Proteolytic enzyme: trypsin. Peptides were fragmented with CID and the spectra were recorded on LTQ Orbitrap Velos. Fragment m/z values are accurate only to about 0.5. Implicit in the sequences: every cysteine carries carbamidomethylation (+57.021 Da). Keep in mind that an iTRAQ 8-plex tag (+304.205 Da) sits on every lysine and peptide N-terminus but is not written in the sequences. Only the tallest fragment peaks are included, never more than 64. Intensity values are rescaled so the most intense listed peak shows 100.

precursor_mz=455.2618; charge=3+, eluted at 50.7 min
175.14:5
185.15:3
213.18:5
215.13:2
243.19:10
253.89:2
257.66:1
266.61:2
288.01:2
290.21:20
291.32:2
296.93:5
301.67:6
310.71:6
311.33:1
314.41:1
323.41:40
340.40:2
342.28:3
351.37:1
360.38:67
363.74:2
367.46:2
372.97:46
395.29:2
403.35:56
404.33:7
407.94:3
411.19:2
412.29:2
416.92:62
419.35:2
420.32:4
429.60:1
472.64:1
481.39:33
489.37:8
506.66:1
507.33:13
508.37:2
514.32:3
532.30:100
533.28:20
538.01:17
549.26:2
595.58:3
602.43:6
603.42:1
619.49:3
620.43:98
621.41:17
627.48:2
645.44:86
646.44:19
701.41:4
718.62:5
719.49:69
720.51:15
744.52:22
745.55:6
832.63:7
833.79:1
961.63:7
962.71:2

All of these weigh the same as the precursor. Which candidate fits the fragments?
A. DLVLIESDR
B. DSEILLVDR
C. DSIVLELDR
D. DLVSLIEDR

C
A count of matched b and y ions gives 9 for A, 6 for B, 17 for C and 12 for D.

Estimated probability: 99%
Fragment annotation: 175.14 is y1 | 290.21 is y2 | 323.41 is y5++ | 360.38 is b4++ | 363.74 is y6-H2O++ | 372.97 is y6++ | 403.35 is y3 | 404.33 is y3 iso1 | 407.94 is b5-H2O++ | 416.92 is b5++ | 420.32 is b1 | 481.39 is b6++ | 489.37 is b2-H2O | 507.33 is b2 | 508.37 is b2 iso1 | 514.32 is y4-H2O | 532.30 is y4 | 533.28 is y4 iso1 | 538.01 is b7++ | 595.58 is b8++ | 602.43 is b3-H2O | 603.42 is b3-H2O iso1 | 620.43 is b3 | 621.41 is b3 iso1 | 645.44 is y5 | 646.44 is y5 iso1 | 701.41 is b4-H2O | 719.49 is b4 | 720.51 is b4 iso1 | 744.52 is y6 | 745.55 is y6 iso1 | 832.63 is b5 | 833.79 is b5 iso1 | 961.63 is b6 | 962.71 is b6 iso1